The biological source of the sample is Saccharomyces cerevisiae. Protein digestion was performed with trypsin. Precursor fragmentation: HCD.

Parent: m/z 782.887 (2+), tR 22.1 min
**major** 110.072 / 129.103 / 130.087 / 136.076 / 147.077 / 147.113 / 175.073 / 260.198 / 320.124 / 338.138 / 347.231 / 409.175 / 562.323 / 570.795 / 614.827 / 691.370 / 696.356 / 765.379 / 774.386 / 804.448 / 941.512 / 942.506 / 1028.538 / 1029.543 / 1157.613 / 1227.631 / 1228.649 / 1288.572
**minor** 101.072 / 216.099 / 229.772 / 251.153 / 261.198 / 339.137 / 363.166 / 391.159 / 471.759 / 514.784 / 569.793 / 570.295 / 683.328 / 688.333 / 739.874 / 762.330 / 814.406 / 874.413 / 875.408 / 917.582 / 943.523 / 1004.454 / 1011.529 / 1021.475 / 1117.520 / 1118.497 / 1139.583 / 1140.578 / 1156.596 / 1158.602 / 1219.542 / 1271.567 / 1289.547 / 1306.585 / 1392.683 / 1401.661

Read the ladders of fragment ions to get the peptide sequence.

Precursor m/z = 782.887, charge = 2+, neutral mass = 1563.759 Da.

y ions in order from the C-terminus, measured from water plus a proton (19.018):
y1 147.113: +128.095 = K
y2 260.198: +113.085 = L/I
y3 347.231: +87.033 = S
y5 562.323: +215.092 = a mass that would fit N + T, or Q + S
y6 691.370: +129.047 = E
y7 804.448: +113.078 = L/I
y8 941.512: +137.064 = H
y9 1028.538: +87.026 = S
y10 1156.596: +128.058 = Q
y11 1227.631: +71.035 = A
From the final y ion to the whole peptide (MH+): 337.14 = an open gap

From the N-terminus, the b series, with one proton (1.007) as its origin:
b2 175.073: +174.066 = a mass that would fit A + C, or S + S
b3 338.138: +163.065 = Y
b4 409.175: +71.037 = A
b? 874.413: +465.238 = an open gap

The steps fix [174.066]YAQSHLE[215.092]SLK, where a mass stands for residues that they leave open. L stands for leucine or isoleucine, which have the same mass.

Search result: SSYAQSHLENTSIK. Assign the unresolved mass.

174.066 = SS (calculated 174.064)
215.092 = NT (calculated 215.091)
Whole peptide: calculated 1563.753 Da, measured 1563.759.

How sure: 99%
Peaks accounted for:
147.113 y1
260.198 y2
347.231 y3
562.323 y5
691.370 y6
804.448 y7
941.512 y8
1028.538 y9
514.784 y9^2
1156.596 y10
1227.631 y11
175.073 b2
338.138 b3
409.175 b4
874.413 b8
129.103 y1-H2O
130.087 y1-NH3
1011.529 y9-NH3
1139.583 y10-NH3
569.793 y10-H2O^2
570.295 y10-NH3^2
320.124 b3-H2O
391.159 b4-H2O
1288.572 b12-NH3
1401.661 b13-NH3
147.077 a2
774.386 prec-NH3^2
216.099 internal-QS
251.153 internal-HL
363.166 internal-YAQ
101.072 imm(Q)
110.072 imm(H)
136.076 imm(Y)
1029.543 y9 isotope
1140.578 y10-NH3 isotope